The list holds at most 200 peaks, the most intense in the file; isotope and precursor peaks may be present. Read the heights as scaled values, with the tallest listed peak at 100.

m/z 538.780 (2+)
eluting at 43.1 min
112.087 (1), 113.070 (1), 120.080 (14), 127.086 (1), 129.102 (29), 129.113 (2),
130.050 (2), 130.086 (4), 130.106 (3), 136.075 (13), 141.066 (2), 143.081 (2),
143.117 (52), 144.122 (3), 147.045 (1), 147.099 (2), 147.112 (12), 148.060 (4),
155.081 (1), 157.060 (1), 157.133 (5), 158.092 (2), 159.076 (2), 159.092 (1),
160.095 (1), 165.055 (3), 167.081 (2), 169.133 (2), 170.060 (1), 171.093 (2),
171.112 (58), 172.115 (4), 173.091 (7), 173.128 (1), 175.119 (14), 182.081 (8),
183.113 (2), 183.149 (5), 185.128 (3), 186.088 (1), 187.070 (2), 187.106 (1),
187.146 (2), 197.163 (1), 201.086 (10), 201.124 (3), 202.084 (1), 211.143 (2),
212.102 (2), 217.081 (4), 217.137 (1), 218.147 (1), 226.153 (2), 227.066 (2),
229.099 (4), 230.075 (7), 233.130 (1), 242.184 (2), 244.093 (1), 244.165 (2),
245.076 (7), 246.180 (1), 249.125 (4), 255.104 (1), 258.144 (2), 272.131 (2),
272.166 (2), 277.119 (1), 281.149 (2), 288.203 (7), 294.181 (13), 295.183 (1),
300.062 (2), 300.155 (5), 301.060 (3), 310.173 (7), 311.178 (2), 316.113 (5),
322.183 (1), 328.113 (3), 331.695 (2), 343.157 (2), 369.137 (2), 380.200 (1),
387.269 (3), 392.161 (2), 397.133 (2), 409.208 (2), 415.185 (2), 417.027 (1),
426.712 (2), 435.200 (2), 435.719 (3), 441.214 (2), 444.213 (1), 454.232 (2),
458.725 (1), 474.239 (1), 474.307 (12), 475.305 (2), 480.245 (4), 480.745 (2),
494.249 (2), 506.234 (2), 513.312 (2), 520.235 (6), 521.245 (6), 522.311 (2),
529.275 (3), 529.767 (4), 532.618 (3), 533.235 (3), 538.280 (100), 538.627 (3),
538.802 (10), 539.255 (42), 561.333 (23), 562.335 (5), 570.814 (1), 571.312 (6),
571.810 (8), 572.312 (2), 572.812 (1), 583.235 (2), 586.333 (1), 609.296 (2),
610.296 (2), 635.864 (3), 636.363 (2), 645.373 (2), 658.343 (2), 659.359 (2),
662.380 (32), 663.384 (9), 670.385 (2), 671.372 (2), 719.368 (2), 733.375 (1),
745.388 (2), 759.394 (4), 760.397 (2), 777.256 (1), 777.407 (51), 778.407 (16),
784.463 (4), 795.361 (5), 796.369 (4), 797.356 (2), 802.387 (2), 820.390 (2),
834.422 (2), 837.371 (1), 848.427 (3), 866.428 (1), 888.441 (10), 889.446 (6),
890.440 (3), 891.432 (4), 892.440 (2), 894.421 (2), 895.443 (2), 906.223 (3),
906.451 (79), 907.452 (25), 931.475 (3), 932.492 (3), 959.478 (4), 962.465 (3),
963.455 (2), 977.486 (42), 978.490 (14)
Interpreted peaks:
  175.119 y1
  288.203 y2
  387.269 y3
  474.307 y4
  561.333 y5
  662.380 y6
  331.695 y6++
  777.407 y7
  906.451 y8
  977.486 y9
  171.112 b2
  300.155 b3
  415.185 b4
  158.092 y1-NH3
  272.166 y5-H2O++
  759.394 y7-H2O
  380.200 y7-H2O++
  888.441 y8-H2O
  959.478 y9-H2O
  480.245 y9-H2O++
  143.117 a2
  173.091 internal AE-CO
  187.106 internal SV
  201.086 internal AE
  217.081 internal DT
  227.066 internal ED-H2O
  245.076 internal ED
  316.113 internal AED
  112.087 Imm-R-NH3
  129.113 Imm-R
  144.122 a2 isotope
  172.115 b2 isotope
  480.745 y9-H2O++ isotope
  562.335 y5 isotope
  663.384 y6 isotope
  760.397 y7-H2O isotope
  778.407 y7 isotope
  889.446 y8-H2O isotope
  907.452 y8 isotope
  978.490 y9 isotope
Best candidate: VAEDTSSVLR
Conf.: almost certain
PTMs: none; Formula: C44H77N13O18; Observed mass: 1075.545 Da; Order not shown by the fragments: none

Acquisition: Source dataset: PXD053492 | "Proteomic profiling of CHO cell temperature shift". Species sampled: Cricetulus griseus. Sample conditions: strain: CHO-K1 (monoclonal antibody producing); material: cells; medium: SFM-II; treatment: temperature shift to 31 °C. Digestion: trypsin. Spectra were acquired by HCD fragmentation; the instrument was Orbitrap Eclipse.